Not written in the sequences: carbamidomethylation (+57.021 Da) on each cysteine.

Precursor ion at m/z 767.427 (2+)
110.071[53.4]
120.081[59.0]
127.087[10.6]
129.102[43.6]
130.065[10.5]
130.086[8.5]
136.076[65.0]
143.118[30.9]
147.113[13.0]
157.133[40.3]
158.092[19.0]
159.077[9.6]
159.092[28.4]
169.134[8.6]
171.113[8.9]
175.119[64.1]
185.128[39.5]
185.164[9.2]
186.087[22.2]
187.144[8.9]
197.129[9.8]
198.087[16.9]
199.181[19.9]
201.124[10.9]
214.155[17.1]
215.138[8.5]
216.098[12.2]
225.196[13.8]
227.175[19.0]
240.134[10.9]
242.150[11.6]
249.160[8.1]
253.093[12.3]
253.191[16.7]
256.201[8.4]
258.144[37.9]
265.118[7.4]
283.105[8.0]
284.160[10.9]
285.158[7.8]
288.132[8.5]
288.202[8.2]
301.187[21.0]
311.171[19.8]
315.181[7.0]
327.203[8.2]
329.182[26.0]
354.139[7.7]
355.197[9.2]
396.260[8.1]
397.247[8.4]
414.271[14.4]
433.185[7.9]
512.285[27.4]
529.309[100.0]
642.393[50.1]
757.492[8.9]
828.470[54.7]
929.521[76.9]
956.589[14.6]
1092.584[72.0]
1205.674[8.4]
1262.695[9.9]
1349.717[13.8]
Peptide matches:
#1 LASGLYTWLPTGVR	0.99
Chemical formula: C72H112N18O19
Calculated mass: 1532.8351 Da
Matched intensity: 63%
Bonds covered: 9 of 13
Taxon: Escherichia coli
Precursor neutral mass: 1532.839 Da
Residues the ladder does not order: L1-A2, P10-V13
Fragment matches: 136.076 -> Imm-Y; 143.118 -> int. GL-28; 157.133 -> a2; 158.092 -> y1-17; 159.077 -> int. AS; 159.092 -> Imm-W; 171.113 -> int. GL; 175.119 -> y1; 185.128 -> b2; 198.087 -> int. ASG-18; 216.098 -> int. ASG; 240.134 -> int. SGL-18; 258.144 -> int. SGL; 265.118 -> int. YT; 288.132 -> int. TW; 301.187 -> a4; 311.171 -> b4-18; 329.182 -> b4; 355.197 -> int. PTGV; 512.285 -> y5-17; 529.309 -> y5; 642.393 -> y6; 828.470 -> y7; 929.521 -> y8; 1092.584 -> y9; 1205.674 -> y10; 1262.695 -> y11; 1349.717 -> y12

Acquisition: The specimen is from Escherichia coli. Proteins were proteolysed with trypsin. Setup: Q Exactive, HCD.